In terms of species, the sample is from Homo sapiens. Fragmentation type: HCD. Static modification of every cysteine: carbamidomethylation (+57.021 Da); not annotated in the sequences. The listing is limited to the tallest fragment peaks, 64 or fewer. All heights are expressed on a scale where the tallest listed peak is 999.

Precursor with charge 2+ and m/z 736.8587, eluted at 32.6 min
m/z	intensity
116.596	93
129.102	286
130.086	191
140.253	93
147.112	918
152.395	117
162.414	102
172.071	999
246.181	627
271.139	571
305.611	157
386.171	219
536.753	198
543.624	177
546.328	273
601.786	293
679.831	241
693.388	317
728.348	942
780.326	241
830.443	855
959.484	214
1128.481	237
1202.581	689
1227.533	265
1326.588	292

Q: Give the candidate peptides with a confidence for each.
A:
1) NGVDQEHFSNVVK (prob. 0.99)

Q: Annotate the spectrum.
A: {"y1-H2O": 129.102, "y1-NH3": 130.086, "y1": 147.112, "b2": 172.071, "y2": 246.181, "b3": 271.139, "b4": 386.171, "y5": 546.328, "y10++": 601.786, "y12++": 679.831, "y6": 693.388, "p-NH3++": 728.348, "b7": 780.326, "y7": 830.443, "y8": 959.484, "b10": 1128.481, "y10": 1202.581, "b11": 1227.533, "b12": 1326.588}

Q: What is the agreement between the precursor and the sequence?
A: From the calculated m/z, 736.8601, an error of -1.8 ppm follows.

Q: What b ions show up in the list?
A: b2, b3, b4, b7, b10, b11 and b12.

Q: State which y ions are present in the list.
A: y1, y2, y5, y6, y7, y8, y10 and y12.

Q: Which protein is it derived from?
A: Tropomodulin-3 (TMOD3, Q9NYL9), residues 157 to 169.